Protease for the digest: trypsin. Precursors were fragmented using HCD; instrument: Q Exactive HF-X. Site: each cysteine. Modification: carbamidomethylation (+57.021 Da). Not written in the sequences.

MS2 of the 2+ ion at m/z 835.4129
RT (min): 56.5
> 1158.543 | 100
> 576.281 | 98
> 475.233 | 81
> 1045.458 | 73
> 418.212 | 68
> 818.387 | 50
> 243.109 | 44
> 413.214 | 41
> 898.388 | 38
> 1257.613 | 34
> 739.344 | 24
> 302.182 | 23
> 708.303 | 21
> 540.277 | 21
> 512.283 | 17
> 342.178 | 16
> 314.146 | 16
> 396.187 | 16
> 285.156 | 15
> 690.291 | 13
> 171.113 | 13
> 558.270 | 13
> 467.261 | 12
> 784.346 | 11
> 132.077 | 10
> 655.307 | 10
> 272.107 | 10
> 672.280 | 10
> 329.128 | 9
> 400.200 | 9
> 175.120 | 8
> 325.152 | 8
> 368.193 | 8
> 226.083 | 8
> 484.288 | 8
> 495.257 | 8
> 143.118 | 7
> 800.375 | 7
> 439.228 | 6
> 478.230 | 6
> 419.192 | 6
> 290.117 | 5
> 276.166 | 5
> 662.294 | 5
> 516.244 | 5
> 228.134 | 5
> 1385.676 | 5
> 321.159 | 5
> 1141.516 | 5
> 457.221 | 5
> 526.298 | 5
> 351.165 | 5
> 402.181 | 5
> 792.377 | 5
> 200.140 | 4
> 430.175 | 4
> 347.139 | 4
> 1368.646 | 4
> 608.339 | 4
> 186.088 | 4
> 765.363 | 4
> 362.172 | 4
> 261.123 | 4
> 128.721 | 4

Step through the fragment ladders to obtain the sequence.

The neutral mass calculated from the precursor m/z 835.4129 and charge 2+ is 1668.811 Da.

Starting from water plus a proton (19.018), the y series reads from the C-terminus:
y1 175.120: +156.102 = R
y2 276.166: +101.046 = T
y3 439.228: +163.062 = Y
y4 540.277: +101.049 = T
y5 655.307: +115.030 = D
y6 784.346: +129.039 = E
y7 898.388: +114.042 = N
y8 1045.458: +147.070 = F
y9 1158.543: +113.085 = L/I
y10 1257.613: +99.070 = V
y11 1385.676: +128.063 = Q
From the last y ion to the whole peptide (MH+): 284.14 = tentatively F + H, or Q + R, order unknown

From a start of one proton (1.007), the b ions read from the N-terminal end:
b2 171.113: +170.106 = tentatively A + V, or G + L/I, order unknown
b3 285.156: +114.043 = N
b4 413.214: +128.058 = Q
b5 512.283: +99.069 = V

These steps get as far as {170.106}NQVLFNEDTYTR, leaving the gaps open. I and L are not distinguished.

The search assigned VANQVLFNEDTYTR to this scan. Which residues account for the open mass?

VA weighs 170.106, for the gap of 170.106.
The whole peptide comes to 1668.811 Da, against 1668.811 measured.

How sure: 99%
Annotated peaks:
* 1158.543 = y9
* 1045.458 = y8
* 243.109 = NQ internal
* 413.214 = b4
* 898.388 = y7
* 1257.613 = y10
* 540.277 = y4
* 512.283 = b5
* 342.178 = NQV internal
* 314.146 = ANQ internal
* 396.187 = b4-NH3
* 285.156 = b3
* 171.113 = b2
* 784.346 = y6
* 655.307 = y5
* 175.120 = y1
* 484.288 = a5
* 495.257 = b5-NH3
* 143.118 = a2
* 439.228 = y3
* 276.166 = y2
* 228.134 = QV internal
* 1385.676 = y11
* 1141.516 = y9-NH3
* 200.140 = QV-CO internal
* 1368.646 = y11-NH3
* 608.339 = b6-NH3
* 186.088 = AN internal